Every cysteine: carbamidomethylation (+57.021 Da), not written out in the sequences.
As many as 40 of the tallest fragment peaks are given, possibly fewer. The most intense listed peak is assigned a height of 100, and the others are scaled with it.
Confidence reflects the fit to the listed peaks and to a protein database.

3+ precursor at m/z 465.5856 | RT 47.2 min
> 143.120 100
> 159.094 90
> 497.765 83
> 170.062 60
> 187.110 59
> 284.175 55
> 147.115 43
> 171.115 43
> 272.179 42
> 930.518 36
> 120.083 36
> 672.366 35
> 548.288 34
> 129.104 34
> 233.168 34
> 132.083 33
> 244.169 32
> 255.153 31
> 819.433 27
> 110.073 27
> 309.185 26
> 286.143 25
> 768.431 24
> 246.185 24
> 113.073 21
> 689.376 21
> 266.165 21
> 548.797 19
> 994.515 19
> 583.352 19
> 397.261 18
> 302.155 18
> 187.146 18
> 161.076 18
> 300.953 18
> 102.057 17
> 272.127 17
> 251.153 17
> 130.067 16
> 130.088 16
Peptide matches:
* WLTPEGQWIHK 0.99
Precursor mass error: +14.8 ppm
Bonds covered: 6 of 10
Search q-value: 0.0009
Taxon: Carnobacterium maltaromaticum
Precursor neutral mass: 1393.735 Da
Fragment assignments: 102.057 -> immonium E; 110.073 -> immonium H; 129.104 -> y1-H2O; 130.088 -> y1-NH3; 147.115 -> y1; 159.094 -> immonium W; 266.165 -> y2-H2O; 272.179 -> a2; 284.175 -> y2; 397.261 -> y3; 497.765 -> y8²⁺; 548.288 -> y9²⁺; 768.431 -> y6; 994.515 -> y8

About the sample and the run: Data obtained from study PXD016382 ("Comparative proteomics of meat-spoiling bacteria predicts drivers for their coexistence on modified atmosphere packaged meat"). Conditions of this sample: material: bacterial cells; medium: meat simulation medium; time: exponential growth phase. The proteins were cleaved with trypsin. These are HCD spectra acquired on Q Exactive HF-X.